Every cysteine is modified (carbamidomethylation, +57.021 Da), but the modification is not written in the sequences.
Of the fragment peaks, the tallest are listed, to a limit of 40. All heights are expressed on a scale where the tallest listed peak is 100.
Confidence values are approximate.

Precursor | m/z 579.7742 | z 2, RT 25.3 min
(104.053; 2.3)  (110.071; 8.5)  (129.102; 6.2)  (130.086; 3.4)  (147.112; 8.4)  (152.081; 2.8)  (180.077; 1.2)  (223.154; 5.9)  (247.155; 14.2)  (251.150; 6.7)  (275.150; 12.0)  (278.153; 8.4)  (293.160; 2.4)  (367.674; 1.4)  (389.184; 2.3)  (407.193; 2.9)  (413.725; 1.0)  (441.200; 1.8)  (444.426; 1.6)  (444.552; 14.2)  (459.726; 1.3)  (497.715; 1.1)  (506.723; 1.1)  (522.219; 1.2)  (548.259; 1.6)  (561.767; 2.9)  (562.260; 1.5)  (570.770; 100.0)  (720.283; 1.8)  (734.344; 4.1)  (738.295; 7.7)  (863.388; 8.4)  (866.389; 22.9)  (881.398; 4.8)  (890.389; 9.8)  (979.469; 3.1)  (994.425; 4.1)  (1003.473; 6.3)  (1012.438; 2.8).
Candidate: (+42.01)-HLKSEDEMK - high, 99%
Formula: C48H79N13O18S
Mass error: -4.2 ppm
Explained intensity: 77%
Cleavages seen: 7 of 8
Protein: Myoglobin (MB, P02144)
Residues: 49-57
Observed mass: 1157.534 Da
Residues whose order the peaks leave open: S4-E5
Peak labels:
- 147.112: y1
- 278.153: y2
- 407.193: y3
- 522.219: y4
- 738.295: y6
- 866.389: y7
- 979.469: y8
- 180.077: b1
- 293.160: b2
- 881.398: b7
- 441.200: b7²⁺
- 1012.438: b8
- 506.723: b8²⁺
- 129.102: y1-H2O
- 130.086: y1-NH3
- 389.184: y3-H2O
- 720.283: y6-H2O
- 275.150: b2-H2O
- 734.344: b6-H2O
- 367.674: b6-H2O²⁺
- 863.388: b7-H2O
- 994.425: b8-H2O
- 497.715: b8-H2O²⁺
- 152.081: a1
- 570.770: parent-H2O²⁺
- 104.053: immonium M
- 110.071: immonium H

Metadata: The origin of the sample is Homo sapiens. Protein cleavage by trypsin. Fragment ions were generated by HCD.